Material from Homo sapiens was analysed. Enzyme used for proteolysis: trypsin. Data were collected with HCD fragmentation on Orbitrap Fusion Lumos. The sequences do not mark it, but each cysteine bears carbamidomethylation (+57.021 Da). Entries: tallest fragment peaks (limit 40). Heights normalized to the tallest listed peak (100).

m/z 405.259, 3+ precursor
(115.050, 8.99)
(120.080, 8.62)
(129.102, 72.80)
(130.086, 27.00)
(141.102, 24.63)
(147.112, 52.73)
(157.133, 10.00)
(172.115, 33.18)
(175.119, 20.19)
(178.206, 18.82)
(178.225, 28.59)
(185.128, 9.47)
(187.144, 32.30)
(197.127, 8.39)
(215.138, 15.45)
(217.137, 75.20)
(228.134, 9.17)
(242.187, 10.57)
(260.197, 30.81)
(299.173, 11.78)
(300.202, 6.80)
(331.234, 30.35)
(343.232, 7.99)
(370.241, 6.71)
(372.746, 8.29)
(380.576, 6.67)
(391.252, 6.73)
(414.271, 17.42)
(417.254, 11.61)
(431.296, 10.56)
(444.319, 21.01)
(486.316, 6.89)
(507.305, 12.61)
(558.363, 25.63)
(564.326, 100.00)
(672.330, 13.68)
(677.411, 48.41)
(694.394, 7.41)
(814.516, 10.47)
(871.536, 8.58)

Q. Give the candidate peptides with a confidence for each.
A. KTIAK(+114.04)NLALK
Confidence: secure, 99%

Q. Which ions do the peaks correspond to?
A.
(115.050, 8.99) unassigned
(120.080, 8.62) unassigned
(129.102, 72.80) y1-H2O
(130.086, 27.00) y1-NH3
(141.102, 24.63) unassigned
(147.112, 52.73) y1
(157.133, 10.00) unassigned
(172.115, 33.18) unassigned
(175.119, 20.19) unassigned
(178.206, 18.82) unassigned
(178.225, 28.59) unassigned
(185.128, 9.47) unassigned
(187.144, 32.30) unassigned
(197.127, 8.39) unassigned
(215.138, 15.45) unassigned
(217.137, 75.20) unassigned
(228.134, 9.17) unassigned
(242.187, 10.57) y2-H2O
(260.197, 30.81) y2
(299.173, 11.78) int. NLA
(300.202, 6.80) unassigned
(331.234, 30.35) y3
(343.232, 7.99) b3
(370.241, 6.71) unassigned
(372.746, 8.29) unassigned
(380.576, 6.67) unassigned
(391.252, 6.73) unassigned
(414.271, 17.42) b4
(417.254, 11.61) unassigned
(431.296, 10.56) unassigned
(444.319, 21.01) y4
(486.316, 6.89) unassigned
(507.305, 12.61) unassigned
(558.363, 25.63) y5
(564.326, 100.00) unassigned
(672.330, 13.68) unassigned
(677.411, 48.41) unassigned
(694.394, 7.41) unassigned
(814.516, 10.47) unassigned
(871.536, 8.58) y7